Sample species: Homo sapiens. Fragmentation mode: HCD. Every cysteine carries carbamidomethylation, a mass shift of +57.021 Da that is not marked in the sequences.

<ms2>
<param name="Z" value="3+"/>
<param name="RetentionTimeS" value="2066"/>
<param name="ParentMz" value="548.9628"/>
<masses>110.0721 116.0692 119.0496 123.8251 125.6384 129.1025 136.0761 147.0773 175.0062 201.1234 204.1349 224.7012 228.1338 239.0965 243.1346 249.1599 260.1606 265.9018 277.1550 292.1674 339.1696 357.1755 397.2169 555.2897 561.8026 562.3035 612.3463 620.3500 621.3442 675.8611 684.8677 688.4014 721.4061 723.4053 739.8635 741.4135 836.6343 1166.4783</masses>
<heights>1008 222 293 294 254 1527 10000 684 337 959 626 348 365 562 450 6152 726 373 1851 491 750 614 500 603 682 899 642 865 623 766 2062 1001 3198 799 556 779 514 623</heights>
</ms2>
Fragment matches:
110.0721: immonium H
136.0761: immonium Y
147.0773: y(1)
228.1338: internal VQ
243.1346: y(2)-NH3
249.1599: a(2)
260.1606: y(2)
277.1550: b(2)
292.1674: internal YK
339.1696: internal EVQ-H2O
357.1755: internal EVQ
397.2169: y(3)
562.3035: y(9)-NH3²⁺
620.3500: y(10)²⁺
675.8611: y(11)-H2O²⁺
684.8677: y(11)²⁺
721.4061: y(6)
741.4135: y(12)²⁺
Candidate: YLEVQYKPQVHIQ
Confidence: confident, 99%
Next best: nothing close
Modified residues: none; Chemical formula: C77H117N19O21; Theoretical neutral mass: 1643.8671 Da; Source protein: Cell adhesion molecule 1 (CADM1, Q9BY67); Protein positions: 236-248; Order taken from the database: V4-K7, P8-V10